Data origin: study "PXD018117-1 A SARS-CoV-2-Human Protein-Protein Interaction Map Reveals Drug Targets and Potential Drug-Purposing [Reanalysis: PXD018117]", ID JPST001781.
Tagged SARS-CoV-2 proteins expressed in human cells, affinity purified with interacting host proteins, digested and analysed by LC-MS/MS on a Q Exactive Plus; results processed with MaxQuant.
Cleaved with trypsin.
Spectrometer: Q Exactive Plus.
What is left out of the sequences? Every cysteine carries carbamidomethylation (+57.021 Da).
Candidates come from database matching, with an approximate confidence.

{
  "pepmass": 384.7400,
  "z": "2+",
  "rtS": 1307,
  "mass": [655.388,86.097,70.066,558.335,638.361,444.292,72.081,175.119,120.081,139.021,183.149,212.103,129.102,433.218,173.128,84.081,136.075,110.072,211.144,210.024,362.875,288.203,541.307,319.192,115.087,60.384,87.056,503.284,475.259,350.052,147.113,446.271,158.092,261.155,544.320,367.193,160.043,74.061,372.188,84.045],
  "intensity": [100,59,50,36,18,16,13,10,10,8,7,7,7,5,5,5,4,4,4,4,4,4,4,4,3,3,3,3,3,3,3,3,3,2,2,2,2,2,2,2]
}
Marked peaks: 175.119 is y1 +R, 288.203 is y2 +L, 444.292 is y4 +GV, 558.335 is y5 +N, 655.388 is y6 +P, 211.144 is b2 +LP, 158.092 is y1-NH3, 541.307 is y5-NH3, 638.361 is y6-NH3, 183.149 is a2, 212.103 is PN internal, 70.066 is immonium P, 72.081 is immonium V, 86.097 is immonium L/I, 87.056 is immonium N
Potential peptides:
* LPNGVLR (almost certain, 98%)
Chemical formula: C34H61N11O9
Error: +0.1 ppm
Intensity explained: 78%
Cleavages seen: 5 of 6